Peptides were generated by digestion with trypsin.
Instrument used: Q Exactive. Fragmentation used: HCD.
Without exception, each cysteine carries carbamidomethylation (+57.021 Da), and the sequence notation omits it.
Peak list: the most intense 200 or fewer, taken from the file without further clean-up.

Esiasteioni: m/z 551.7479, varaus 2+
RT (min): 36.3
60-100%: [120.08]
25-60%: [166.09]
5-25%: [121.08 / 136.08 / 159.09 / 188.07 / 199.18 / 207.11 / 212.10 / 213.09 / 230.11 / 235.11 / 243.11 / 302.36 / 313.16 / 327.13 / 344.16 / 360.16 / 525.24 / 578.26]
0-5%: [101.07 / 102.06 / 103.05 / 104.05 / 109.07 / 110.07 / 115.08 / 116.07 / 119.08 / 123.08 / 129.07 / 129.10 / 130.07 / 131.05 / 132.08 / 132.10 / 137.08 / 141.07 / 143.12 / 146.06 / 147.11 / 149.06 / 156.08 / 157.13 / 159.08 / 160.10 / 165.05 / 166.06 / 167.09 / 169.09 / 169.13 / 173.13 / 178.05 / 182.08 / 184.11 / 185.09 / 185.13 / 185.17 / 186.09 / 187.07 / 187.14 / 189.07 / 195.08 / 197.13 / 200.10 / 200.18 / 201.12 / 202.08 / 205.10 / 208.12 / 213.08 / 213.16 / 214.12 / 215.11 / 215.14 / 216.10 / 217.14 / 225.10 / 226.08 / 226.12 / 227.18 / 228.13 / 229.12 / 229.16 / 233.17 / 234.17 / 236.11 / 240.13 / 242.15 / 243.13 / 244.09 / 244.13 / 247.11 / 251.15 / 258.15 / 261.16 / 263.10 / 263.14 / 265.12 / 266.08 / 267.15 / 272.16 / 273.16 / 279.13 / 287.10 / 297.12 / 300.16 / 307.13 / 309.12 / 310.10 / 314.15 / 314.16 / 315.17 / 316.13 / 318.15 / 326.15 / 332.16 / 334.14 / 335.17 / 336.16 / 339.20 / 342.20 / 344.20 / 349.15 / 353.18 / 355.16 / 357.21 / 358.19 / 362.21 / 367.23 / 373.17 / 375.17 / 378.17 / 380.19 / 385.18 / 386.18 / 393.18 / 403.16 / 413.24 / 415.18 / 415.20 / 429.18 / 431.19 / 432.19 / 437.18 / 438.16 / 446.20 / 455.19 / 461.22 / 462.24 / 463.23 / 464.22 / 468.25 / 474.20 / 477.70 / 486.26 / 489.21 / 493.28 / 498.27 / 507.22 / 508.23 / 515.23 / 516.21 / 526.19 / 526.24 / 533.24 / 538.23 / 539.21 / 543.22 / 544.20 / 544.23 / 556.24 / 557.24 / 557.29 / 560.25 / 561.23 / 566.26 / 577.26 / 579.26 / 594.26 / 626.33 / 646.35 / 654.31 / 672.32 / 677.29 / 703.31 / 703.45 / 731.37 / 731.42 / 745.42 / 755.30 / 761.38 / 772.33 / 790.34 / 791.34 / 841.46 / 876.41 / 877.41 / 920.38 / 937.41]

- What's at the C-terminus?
  F = phenylalanine.

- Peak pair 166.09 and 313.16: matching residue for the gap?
  They sit 147.07 apart, and that matches phenylalanine (F) (residue mass 147.07).

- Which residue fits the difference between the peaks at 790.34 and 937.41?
  Delta = 147.07; match: phenylalanine (F) (residue mass 147.07).

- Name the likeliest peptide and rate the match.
    AYTQNPDFF (0.99)

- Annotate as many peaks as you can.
  101.07 immonium Q | 120.08 immonium F | 121.08 immonium F iso1 | 136.08 immonium Y | 137.08 immonium Y iso1 | 166.09 y1 | 167.09 y1 iso1 | 184.11 internal-NP-28 | 185.09 internal-PD-28 | 207.11 a2 | 208.12 a2 iso1 | 212.10 internal-NP | 213.09 internal-PD | 215.11 internal-QN-28 | 230.11 internal-TQ | 235.11 b2 | 236.11 b2 iso1 | 243.11 internal-QN | 247.11 internal-YT-18 | 263.10 internal-DF | 265.12 internal-YT | 313.16 y2 | 314.16 y2 iso1 | 318.15 b3-18 | 326.15 internal-TQN-18 | 327.13 internal-NPD | 336.16 b3 | 344.16 internal-TQN | 360.16 internal-PDF | 375.17 internal-YTQ-18 | 393.18 internal-YTQ | 446.20 b4-18 | 455.19 internal-QNPD | 464.22 b4 | 474.20 internal-NPDF | 507.22 y4-18 | 508.23 y4-18 iso1 | 525.24 y4 | 526.24 y4 iso1 | 560.25 b5-18 | 561.23 b5-17 | 578.26 b5 | 579.26 b5 iso1 | 772.33 b7-18 | 790.34 b7 | 791.34 b7 iso1 | 920.38 b8-17 | 937.41 b8

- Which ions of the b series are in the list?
  b2, b3, b4, b5, b7 and b8.

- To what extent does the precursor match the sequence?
  The deviation from the calculated m/z of 551.7456 is +4.1 ppm.

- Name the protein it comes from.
  Protein HflC (hflC, A0A2S6FBK2), residues 252 to 260.

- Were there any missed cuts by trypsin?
  None were missed.